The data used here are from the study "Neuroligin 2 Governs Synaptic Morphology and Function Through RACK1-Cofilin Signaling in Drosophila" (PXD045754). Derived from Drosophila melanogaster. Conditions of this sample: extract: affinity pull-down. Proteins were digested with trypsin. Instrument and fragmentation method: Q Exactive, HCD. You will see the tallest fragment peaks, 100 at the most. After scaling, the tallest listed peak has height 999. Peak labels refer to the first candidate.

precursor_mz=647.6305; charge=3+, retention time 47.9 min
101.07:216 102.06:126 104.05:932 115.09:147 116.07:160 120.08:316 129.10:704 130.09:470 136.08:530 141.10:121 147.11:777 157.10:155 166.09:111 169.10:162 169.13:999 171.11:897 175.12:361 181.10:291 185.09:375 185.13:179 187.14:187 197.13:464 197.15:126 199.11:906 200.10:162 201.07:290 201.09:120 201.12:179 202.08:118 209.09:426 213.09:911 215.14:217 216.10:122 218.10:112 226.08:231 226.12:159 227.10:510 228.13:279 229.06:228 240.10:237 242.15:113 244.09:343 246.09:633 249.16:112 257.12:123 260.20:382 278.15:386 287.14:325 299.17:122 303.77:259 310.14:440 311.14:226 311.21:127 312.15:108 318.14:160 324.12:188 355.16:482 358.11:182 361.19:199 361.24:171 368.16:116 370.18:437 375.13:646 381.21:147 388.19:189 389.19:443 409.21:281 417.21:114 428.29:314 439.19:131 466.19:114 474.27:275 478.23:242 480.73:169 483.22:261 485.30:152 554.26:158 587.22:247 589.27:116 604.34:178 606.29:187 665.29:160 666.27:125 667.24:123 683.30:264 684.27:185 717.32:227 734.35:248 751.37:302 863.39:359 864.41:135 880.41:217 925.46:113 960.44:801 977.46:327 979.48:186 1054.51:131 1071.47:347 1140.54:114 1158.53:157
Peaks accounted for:
  147.11 y1
  278.15 y2
  478.23 y4
  606.29 y5
  734.35 y6
  863.39 y7
  960.44 y8
  480.73 y8++
  246.09 b2
  375.13 b3
  587.22 b5
  684.27 b6
  129.10 y1-H2O
  130.09 y1-NH3
  389.19 y3-H2O
  589.27 y5-NH3
  717.32 y6-NH3
  1140.54 y10-H2O
  229.06 b2-NH3
  358.11 b3-NH3
  667.24 b6-NH3
  218.10 a2
  310.14 int(PDP)
  312.15 int(DPV)
  355.16 int(PEQ)
  409.21 int(PDPV)
  483.22 int(PEQQ)
  554.26 int(PEQQA)
  683.30 int(PEQQAE)
  101.07 Imm-Q
  102.06 Imm-E
  104.05 Imm-M
Best candidate: MNEPDPVPTPEQQAEMK (99%)
Modified residues: none
Molecular formula: C81H129N21O30S2
Calculated monoisotopic mass: 1939.8656 Da
Precursor mass error: +2.1 ppm
Matched intensity: 38%
Bond coverage: 11 of 16
Order taken from the database: M1-N2, P4-D5, V7-T9, A14-E15